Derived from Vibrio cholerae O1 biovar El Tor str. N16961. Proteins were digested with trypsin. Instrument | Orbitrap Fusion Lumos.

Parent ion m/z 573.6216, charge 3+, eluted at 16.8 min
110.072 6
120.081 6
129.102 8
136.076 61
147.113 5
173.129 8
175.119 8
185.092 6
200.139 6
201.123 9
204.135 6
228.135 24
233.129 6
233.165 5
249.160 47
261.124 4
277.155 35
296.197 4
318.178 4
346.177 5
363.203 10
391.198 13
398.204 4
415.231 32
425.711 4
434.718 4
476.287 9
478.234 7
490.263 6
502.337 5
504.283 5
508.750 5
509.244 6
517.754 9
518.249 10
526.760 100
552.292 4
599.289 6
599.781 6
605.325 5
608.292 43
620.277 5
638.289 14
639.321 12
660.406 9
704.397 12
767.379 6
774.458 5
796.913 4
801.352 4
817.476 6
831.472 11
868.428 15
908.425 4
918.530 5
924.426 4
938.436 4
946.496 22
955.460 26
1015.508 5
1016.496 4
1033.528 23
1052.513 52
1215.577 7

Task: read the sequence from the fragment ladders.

Precursor m/z = 573.6216, charge = 3+, neutral mass = 1717.843 Da.

From a start of water plus a proton (19.018), the y ions read from the C-terminal end:
y1 147.113: +128.095 = K
y2 204.135: +57.022 = G
y3 318.178: +114.043 = N
y4 415.231: +97.053 = P
y5 552.292: +137.061 = H
y6 639.321: +87.029 = S
y7 767.379: +128.058 = Q
y8 868.428: +101.049 = T
y9 955.460: +87.032 = S
y10 1052.513: +97.053 = P
y11 1215.577: +163.064 = Y
Intact peptide (MH+) less the final y ion: 503.27 = unidentified residues

Starting from a proton (1.007), the b series reads from the N-terminus:
b ion 228.135: +227.128 = a mass that would fit A + R, or L/I + N, or Q + V
b ion 391.198: +163.063 = Y
b ion 504.283: +113.085 = L/I

These steps get as far as {227.128}YLYPSTQSHPNGK, leaving the gaps open. Mass does not tell L from I, so L stands for either.

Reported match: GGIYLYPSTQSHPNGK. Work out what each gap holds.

Gap 227.128 -> GGI (227.127)
Peptide mass: 1717.842 Da (calculated).

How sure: 99%
What each peak is: 147.11 y1, 204.14 y2, 318.18 y3, 415.23 y4, 552.29 y5, 639.32 y6, 767.38 y7, 868.43 y8, 434.72 y8^2, 955.46 y9, 478.23 y9^2, 1052.51 y10, 526.76 y10^2, 1215.58 y11, 608.29 y11^2, 228.14 b3, 391.20 b4, 504.28 b5, 129.10 y1-H2O, 398.20 y4-NH3, 425.71 y8-H2O^2, 938.44 y9-NH3, 517.75 y10-H2O^2, 518.25 y10-NH3^2, 599.29 y11-H2O^2, 599.78 y11-NH3^2, 200.14 a3, 363.20 a4, 476.29 a5, 185.09 int PS, 233.13 int YP-CO, 249.16 int IY-CO, 261.12 int YP, 277.16 int IY, 638.29 int PSTQSH, 110.07 immonium H, 136.08 immonium Y
Likely interfering peptide: ISDGNGTLTLR [z=2] - 175.12 y1, 201.12 b2, 502.34 y4, 660.41 y6, 831.47 y8, 946.50 y9, 1033.53 y10